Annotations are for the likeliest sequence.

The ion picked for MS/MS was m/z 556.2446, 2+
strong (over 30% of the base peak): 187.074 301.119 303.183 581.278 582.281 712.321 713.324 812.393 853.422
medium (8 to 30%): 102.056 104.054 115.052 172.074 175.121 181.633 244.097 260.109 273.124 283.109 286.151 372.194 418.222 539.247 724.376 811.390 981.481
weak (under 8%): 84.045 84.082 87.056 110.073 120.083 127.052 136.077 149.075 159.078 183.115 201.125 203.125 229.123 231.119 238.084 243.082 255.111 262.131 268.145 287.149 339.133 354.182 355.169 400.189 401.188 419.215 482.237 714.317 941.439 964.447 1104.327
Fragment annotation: 175.121 y1 +R, 303.183 y2 +Q, 581.278 y4 +YD, 712.321 y5 +M, 811.390 y6 +V, 115.052 b2 +GG, 172.074 b3 +G, 301.119 b4 +E, 400.189 b5 +V, 401.188 y3-NH3, 283.109 b4-H2O, 87.056 a2, 273.124 a4, 372.194 a5, 244.097 int GGE, 84.045 imm(E-H2O), 102.056 imm(E), 104.054 imm(M), 136.077 imm(Y)
Potential peptides:
- GGGEVMYDQR (confidence 99%)
Calculated mass: 1110.4764 Da | Mass error: -1.6 ppm | Intensity explained: 45% | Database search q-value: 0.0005 | Precursor neutral mass: 1110.475 Da

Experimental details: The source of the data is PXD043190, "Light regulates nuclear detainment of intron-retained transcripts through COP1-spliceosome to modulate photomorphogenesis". Source species: Arabidopsis thaliana. The sample: genotype: DCS3 overexpression (HA tag); treatment: immunoprecipitation bait DCS3 (HA tag). Proteins were proteolysed with trypsin. Tandem mass spectra were obtained on Orbitrap Fusion by means of HCD fragmentation.